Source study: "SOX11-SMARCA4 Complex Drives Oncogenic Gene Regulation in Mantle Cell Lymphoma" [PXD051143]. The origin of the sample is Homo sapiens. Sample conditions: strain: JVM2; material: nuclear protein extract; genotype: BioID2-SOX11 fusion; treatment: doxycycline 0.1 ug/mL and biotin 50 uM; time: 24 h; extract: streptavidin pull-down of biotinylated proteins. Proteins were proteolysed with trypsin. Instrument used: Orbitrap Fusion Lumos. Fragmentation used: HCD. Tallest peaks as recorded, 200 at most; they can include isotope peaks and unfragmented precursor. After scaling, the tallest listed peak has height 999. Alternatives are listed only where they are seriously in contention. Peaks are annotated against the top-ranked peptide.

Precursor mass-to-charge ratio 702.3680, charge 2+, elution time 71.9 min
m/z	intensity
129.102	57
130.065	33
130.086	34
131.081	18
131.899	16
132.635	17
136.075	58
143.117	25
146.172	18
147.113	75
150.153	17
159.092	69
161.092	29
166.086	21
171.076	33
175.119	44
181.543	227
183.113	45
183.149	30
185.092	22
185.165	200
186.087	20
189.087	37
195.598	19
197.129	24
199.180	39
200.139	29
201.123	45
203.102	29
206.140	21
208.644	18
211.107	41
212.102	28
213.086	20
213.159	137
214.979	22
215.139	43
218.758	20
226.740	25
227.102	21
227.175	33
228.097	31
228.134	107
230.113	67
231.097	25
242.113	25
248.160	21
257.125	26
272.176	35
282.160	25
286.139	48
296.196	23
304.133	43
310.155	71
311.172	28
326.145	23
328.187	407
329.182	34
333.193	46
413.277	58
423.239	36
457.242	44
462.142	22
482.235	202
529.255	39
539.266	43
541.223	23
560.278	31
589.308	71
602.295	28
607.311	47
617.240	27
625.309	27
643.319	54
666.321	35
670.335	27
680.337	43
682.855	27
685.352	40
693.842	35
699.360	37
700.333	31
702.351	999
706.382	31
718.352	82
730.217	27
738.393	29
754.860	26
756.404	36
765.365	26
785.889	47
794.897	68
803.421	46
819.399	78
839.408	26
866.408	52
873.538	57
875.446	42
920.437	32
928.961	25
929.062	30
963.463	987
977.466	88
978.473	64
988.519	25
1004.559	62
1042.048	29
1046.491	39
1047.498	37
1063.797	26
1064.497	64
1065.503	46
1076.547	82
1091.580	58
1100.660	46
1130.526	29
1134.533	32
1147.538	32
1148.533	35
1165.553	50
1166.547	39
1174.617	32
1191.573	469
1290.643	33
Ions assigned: y1 = 147.113 | y5 = 607.311 | y6 = 706.382 | y7 = 866.408 | y8 = 963.463 | y8++ = 482.235 | y9 = 1076.547 | y10 = 1191.573 | y11 = 1290.643 | b2 = 213.159 | b3 = 328.187 | y1-H2O = 129.102 | y1-NH3 = 130.086 | b6-H2O = 680.337 | a2 = 185.165 | int. SL-H2O = 183.113 | int. SL = 201.123 | int. PC(+57.02)VME = 617.240
Likeliest peptide: LVDLPC(+57.02)VMESLK
Chance of being right: 99%
Modifications: carbamidomethylation on C6
Elemental formula: C61H106N14O19S2
Monoisotopic mass: 1402.7200 Da
Mass error: +1.0 ppm
Backbone bonds with an ion: 8 of 11
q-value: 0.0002
Precursor neutral mass: 1402.721 Da
Order not fixed by the main ion series: M8-L11